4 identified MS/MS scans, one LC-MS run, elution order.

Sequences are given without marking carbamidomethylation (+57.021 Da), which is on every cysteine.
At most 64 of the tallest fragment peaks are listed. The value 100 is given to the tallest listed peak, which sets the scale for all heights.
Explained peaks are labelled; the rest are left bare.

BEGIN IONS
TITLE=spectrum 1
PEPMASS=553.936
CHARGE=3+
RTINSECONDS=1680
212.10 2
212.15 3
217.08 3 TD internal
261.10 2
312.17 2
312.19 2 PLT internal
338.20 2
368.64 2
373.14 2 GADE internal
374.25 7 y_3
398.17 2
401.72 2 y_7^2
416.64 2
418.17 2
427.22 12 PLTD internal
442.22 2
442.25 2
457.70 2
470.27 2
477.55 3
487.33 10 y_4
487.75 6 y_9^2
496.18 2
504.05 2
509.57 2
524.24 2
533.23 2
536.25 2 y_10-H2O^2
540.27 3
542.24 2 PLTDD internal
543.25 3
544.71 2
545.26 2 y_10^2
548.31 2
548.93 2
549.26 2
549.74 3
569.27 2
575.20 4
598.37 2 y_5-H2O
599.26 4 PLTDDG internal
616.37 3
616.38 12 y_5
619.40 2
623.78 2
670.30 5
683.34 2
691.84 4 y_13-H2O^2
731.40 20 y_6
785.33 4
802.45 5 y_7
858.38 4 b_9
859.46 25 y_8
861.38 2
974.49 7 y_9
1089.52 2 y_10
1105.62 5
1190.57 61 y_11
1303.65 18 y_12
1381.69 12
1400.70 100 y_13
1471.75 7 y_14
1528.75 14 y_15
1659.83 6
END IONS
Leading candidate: MGAPLTDDGADEIAKR
Estimated confidence: high
Runners-up: none found
Modifications: none; Matched intensity: 76%; Neutral mass: 1658.786 Da

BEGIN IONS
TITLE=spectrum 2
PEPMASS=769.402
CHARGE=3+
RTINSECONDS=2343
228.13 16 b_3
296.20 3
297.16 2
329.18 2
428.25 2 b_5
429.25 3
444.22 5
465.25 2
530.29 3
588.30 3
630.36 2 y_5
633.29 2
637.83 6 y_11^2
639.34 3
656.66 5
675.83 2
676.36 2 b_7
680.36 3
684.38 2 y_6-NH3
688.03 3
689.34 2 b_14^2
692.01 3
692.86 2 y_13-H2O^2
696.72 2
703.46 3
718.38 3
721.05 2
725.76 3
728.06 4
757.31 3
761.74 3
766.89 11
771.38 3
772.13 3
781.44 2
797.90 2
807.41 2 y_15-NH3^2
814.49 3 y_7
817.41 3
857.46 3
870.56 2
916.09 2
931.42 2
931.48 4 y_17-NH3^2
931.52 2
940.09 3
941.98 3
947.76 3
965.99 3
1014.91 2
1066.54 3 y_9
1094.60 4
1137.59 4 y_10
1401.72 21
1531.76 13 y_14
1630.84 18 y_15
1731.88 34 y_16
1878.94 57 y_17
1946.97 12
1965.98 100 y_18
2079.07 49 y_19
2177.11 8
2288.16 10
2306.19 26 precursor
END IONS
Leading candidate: GAVLSFTVEGAHAHDIAQVLDR
Estimated confidence: high
Runners-up: none found
Modifications: none; Matched intensity: 66%; Neutral mass: 2305.184 Da

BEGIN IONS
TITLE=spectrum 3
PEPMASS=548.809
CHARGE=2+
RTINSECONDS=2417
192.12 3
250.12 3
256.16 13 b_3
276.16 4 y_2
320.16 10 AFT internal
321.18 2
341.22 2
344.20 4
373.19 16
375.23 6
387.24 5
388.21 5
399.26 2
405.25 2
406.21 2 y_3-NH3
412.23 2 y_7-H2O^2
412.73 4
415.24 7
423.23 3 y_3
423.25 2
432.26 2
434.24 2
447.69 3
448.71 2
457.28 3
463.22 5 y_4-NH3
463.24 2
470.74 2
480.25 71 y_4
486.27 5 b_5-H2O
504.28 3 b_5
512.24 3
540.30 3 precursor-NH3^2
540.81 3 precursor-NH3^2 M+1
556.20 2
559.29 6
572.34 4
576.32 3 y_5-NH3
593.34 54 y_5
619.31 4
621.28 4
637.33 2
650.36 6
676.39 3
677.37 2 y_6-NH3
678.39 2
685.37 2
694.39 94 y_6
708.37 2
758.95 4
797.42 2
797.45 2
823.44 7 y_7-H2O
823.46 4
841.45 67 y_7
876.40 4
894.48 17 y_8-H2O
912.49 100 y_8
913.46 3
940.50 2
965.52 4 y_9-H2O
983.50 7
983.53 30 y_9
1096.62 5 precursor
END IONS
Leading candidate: LAAFTLGFTR
Estimated confidence: high
Runners-up: none found
Modifications: none; Matched intensity: 77%; Neutral mass: 1095.603 Da

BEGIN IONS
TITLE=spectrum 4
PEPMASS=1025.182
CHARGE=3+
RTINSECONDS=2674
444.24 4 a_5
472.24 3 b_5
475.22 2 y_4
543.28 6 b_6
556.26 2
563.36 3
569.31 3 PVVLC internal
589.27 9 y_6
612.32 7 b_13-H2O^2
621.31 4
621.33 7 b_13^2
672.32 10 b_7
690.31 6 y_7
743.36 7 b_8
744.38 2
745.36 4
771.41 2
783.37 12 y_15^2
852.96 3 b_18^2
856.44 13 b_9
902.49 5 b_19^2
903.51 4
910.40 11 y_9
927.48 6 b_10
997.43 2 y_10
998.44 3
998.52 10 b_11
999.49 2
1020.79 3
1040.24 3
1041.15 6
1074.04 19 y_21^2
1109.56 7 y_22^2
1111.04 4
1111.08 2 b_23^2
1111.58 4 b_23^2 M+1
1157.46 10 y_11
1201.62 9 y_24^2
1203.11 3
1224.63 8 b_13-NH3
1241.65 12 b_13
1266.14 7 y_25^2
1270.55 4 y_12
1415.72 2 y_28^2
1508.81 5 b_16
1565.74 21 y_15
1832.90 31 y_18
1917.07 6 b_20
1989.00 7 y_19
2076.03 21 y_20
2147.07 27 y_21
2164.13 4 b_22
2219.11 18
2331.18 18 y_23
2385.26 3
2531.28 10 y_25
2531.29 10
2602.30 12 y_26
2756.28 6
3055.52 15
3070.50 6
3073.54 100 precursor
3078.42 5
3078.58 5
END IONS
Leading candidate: SGVDLAEALAASRPGLPVVLCSGYTGGDQGR
Estimated confidence: high
Runners-up: none found
Modifications: only the fixed ones; Matched intensity: 81%; Neutral mass: 3072.524 Da

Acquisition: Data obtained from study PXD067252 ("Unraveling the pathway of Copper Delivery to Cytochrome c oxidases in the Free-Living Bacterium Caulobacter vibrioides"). Source organism: Caulobacter vibrioides NA1000. Sample conditions: strain: NA1000; material: whole cells. The protease used was trypsin. Spectrometer: timsTOF Pro.